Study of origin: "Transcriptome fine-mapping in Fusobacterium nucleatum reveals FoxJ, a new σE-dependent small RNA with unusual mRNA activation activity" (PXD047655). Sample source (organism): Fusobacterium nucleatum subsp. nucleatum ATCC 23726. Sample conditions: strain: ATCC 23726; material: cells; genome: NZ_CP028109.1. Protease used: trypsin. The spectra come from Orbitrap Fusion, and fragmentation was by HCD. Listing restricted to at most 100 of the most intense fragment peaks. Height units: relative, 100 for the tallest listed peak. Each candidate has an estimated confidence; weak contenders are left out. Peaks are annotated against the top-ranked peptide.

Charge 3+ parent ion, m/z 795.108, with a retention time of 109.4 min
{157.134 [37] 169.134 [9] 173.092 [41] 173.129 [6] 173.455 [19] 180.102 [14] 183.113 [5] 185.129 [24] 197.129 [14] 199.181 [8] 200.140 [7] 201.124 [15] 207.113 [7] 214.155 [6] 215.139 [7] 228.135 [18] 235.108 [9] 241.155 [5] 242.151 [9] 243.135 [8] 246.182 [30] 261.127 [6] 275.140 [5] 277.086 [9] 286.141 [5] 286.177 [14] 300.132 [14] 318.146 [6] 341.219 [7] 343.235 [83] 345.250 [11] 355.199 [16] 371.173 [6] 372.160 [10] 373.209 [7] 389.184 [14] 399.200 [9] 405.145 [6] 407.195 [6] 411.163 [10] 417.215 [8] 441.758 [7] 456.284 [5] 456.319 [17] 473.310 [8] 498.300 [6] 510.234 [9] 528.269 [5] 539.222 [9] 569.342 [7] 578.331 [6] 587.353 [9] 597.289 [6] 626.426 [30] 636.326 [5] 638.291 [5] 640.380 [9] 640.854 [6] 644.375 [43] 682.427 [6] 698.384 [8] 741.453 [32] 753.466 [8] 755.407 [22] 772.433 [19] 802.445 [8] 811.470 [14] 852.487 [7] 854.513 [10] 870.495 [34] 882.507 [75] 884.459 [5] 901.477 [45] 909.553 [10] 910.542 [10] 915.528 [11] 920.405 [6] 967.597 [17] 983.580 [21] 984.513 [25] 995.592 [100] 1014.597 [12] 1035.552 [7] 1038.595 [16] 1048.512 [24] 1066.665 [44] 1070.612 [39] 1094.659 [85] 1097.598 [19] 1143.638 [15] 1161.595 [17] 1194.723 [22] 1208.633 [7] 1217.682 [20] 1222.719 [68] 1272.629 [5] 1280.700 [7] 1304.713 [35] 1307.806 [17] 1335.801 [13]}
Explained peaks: 246.182 -> y2 +VK; 345.250 -> y3 +V; 173.129 -> y3²⁺; 473.310 -> y4 +Q; 587.353 -> y5 +N; 644.375 -> y6 +G; 772.433 -> y7 +Q; 901.477 -> y8 +E; 1048.512 -> y9 +M[+15.9949]; 1161.595 -> y10 +L; 185.129 -> b2 +AL; 640.380 -> b6; 753.466 -> b7 +L; 882.507 -> b8 +E; 441.758 -> b8²⁺; 995.592 -> b9 +L; 498.300 -> b9²⁺; 1094.659 -> b10 +V; 1222.719 -> b11 +Q; 1335.801 -> b12 +L; 456.284 -> y4-NH3; 755.407 -> y7-NH3; 984.513 -> y9-CH4SO; 1097.598 -> y10-CH4SO; 1272.629 -> y11-NH3; 636.326 -> y11-H2O²⁺; 157.134 -> a2; 286.177 -> a3; 854.513 -> a8; 967.597 -> a9; 1066.665 -> a10; 1194.723 -> a11; 1307.806 -> a12; 200.140 -> internal VQ-CO; 214.155 -> internal QL-CO; 215.139 -> internal LE-CO; 228.135 -> internal VQ; 242.151 -> internal QL; 243.135 -> internal LE; 261.127 -> internal LM[+15.9949]; 277.086 -> internal M[+15.9949]E; 300.132 -> internal QGN; 341.219 -> internal LVQ; 389.184 -> internal QLM[+15.9949]; 399.200 -> internal GNQV; 405.145 -> internal M[+15.9949]EQ
Best match: ALEGLRLELVQLM[+15.9949]EQGNQVVK - 99%
Mods: oxidation on M13; Backbone bonds with an ion: 15 of 20; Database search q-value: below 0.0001; Protein's organism: Fusobacterium nucleatum; Neutral mass: 2382.302 Da